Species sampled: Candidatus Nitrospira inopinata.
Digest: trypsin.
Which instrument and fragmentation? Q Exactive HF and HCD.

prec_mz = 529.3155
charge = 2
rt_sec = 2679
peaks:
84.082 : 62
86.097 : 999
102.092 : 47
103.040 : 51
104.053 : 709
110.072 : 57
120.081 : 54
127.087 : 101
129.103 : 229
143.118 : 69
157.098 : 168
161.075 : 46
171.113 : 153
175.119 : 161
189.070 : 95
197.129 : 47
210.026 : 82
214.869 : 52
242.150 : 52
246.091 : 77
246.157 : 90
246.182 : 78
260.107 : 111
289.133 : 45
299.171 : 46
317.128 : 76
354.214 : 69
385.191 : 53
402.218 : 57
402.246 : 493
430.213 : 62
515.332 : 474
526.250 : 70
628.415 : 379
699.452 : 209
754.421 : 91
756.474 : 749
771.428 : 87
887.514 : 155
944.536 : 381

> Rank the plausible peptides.
LGMGALLGVAR
Est. probability: 99%

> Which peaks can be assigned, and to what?
86.097: immonium L/I, 756.474: y8, 104.053: immonium M, 402.246: y4, 515.332: y5, 944.536: y10, 628.415: y6, 129.103: int(GV-CO), 699.452: y7, 157.098: int(GV), 175.119: y1, 887.514: y9, 171.113: b2, 260.107: int(MGA), 189.070: int(GM), 246.157: y2, 246.091: int(GMG), 317.128: int(GMGA), 143.118: a2, 430.213: b5, 402.218: a5, 242.150: int(GAL), 161.075: int(GM-CO)

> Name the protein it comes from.
Probable cytosol aminopeptidase (pepA, A0A0S4KS88), residues 232 to 242.

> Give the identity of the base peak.
The ion immonium L/I gives the peak at m/z 86.097; it corresponds to the immonium ion of leucine or isoleucine.